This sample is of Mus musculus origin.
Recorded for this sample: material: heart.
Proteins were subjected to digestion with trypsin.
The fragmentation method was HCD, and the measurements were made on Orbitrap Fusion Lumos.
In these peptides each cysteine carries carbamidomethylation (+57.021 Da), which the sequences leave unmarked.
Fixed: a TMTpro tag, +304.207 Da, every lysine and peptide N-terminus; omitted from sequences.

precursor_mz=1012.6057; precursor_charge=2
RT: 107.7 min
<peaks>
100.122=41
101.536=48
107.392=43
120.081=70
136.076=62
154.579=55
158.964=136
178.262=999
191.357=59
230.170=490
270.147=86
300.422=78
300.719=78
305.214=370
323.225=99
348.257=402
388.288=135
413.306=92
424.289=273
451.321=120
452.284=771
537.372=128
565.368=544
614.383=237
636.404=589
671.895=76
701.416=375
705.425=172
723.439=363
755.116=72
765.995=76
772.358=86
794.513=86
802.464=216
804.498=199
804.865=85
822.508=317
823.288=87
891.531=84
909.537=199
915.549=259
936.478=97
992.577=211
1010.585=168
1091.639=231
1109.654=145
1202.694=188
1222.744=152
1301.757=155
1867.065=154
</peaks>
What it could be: {"FLASVSTVLTSKY": 0.50, "FIASVSTVLTSKY": 0.50}
Mass alone cannot separate the I and L versions.
Observed mass: 2023.197 Da
Labelled peaks (first sequence): 120.081: imm. F, 136.076: imm. Y, 305.214: intact tag, 424.289: a1, 452.284: b1, 537.372: a2, 565.368: b2, 614.383: y2, 636.404: b3, 701.416: y3, 705.425: b4-H2O, 723.439: b4, 794.513: a5, 802.464: y4, 804.498: b5-H2O, 822.508: b5, 891.531: b6-H2O, 909.537: b6, 915.549: y5, 992.577: b7-H2O, 1010.585: b7, 1091.639: b8-H2O, 1109.654: b8, 1202.694: y8, 1222.744: b9, 1301.757: y9